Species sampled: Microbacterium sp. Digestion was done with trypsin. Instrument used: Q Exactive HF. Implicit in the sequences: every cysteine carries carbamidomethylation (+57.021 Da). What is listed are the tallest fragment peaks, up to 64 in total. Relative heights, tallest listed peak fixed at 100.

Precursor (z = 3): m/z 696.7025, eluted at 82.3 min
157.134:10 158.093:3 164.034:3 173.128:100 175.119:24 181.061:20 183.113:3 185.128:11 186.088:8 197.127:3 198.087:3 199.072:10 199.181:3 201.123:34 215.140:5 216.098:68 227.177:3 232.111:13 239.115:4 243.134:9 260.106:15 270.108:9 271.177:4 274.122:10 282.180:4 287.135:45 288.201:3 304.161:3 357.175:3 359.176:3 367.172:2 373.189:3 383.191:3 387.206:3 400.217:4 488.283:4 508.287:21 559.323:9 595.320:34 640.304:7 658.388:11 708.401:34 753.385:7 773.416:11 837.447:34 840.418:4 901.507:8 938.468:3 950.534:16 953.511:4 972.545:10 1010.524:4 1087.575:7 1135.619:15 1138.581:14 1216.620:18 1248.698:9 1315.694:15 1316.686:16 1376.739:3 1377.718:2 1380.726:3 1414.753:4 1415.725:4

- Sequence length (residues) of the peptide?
  The peptide is 19 residues long.

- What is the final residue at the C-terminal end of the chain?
  Arginine, written R.

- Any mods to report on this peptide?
  Nope.

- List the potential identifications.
  SLSSVTHQLGQLELSGYLR
Estimated confidence: 0.90

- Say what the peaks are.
  175.119 -> y1; 288.201 -> y2; 508.287 -> y4; 595.320 -> y5; 708.401 -> y6; 837.447 -> y7; 950.534 -> y8; 1135.619 -> y10; 1248.698 -> y11; 1376.739 -> y12; 201.123 -> b2; 840.418 -> b8; 953.511 -> b9; 1010.524 -> b10; 1138.581 -> b11; 1380.726 -> b13; 158.093 -> y1-17; 271.177 -> y2-17; 183.113 -> b2-18; 357.175 -> b4-18; 173.128 -> a2; 186.088 -> GQ internal; 215.140 -> LE-28 internal; 239.115 -> TH internal; 243.134 -> LE internal; 367.172 -> THQ internal
Likely interfering peptide: SQALICVVEDAKDVAAIER (3+, m/z 696.36): 216.098 -> b2; 287.135 -> b3; 304.161 -> y2; 400.217 -> b4; 488.283 -> y4; 559.323 -> y5; 658.388 -> y6; 773.416 -> y7; 901.507 -> y8; 972.545 -> y9; 1087.575 -> y10; 1216.620 -> y11; 1414.753 -> y13